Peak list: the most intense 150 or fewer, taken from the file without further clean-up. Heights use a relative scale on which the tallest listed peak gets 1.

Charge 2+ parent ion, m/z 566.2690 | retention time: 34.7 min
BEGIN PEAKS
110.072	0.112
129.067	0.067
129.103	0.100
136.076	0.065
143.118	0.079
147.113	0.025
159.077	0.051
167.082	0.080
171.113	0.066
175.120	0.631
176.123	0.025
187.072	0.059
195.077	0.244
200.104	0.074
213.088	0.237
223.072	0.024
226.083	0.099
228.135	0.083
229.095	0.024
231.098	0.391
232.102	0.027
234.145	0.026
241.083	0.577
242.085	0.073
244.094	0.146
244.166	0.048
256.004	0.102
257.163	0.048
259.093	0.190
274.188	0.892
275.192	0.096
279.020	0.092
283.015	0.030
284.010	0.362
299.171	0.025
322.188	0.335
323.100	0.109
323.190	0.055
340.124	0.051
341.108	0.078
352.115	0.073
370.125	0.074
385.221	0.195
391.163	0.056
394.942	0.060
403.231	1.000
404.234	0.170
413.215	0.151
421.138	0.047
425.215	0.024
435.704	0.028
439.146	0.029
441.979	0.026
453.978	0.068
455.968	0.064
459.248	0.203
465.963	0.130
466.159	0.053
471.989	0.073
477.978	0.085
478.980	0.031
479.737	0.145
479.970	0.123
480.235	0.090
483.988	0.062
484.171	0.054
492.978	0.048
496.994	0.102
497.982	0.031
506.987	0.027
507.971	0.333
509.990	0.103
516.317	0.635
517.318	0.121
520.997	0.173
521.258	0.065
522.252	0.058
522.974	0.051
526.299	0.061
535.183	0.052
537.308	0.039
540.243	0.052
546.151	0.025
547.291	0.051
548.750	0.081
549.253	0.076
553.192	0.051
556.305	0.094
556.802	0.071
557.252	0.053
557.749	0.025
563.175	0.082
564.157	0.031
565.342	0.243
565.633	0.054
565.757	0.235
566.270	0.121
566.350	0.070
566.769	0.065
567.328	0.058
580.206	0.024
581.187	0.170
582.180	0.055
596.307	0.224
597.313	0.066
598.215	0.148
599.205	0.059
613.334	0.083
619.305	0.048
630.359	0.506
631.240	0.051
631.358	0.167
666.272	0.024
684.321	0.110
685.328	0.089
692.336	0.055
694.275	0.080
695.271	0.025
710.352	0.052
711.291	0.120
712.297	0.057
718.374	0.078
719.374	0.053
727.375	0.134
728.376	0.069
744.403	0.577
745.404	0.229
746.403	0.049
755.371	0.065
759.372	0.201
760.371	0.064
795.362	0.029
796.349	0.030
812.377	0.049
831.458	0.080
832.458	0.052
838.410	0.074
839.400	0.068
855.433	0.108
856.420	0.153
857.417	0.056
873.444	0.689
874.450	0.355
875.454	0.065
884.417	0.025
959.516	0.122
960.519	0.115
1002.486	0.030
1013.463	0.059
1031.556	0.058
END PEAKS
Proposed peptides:
* EEENNLEVR | 99%
PTMs: none
Precursor mass error: +2.7 ppm
Share of listed intensity explained: 51%
Species: Homo sapiens
Residues whose order the peaks leave open: none
Assignments:
175.120  y1
274.188  y2
403.231  y3
516.317  y4
630.359  y5
744.403  y6
873.444  y7
1002.486  y8
259.093  b2
257.163  y2-NH3
385.221  y3-H2O
613.334  y5-NH3
727.375  y6-NH3
855.433  y7-H2O
856.420  y7-NH3
241.083  b2-H2O
370.125  b3-H2O
484.171  b4-H2O
598.215  b5-H2O
711.291  b6-H2O
231.098  a2
566.270  p++
226.083  int(EN-H2O)
228.135  int(NL)
229.095  int(NN)
244.094  int(EN)
176.123  y1 isotope
232.102  a2 isotope
242.085  b2-H2O isotope
275.192  y2 isotope
404.234  y3 isotope
517.318  y4 isotope
566.769  p++ isotope
631.358  y5 isotope
712.297  b6-H2O isotope
728.376  y6-NH3 isotope
745.404  y6 isotope
746.403  y6 2nd isotope
857.417  y7-NH3 isotope
874.450  y7 isotope
875.454  y7 2nd isotope

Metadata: The sample was prepared from Homo sapiens. Fragmentation | HCD.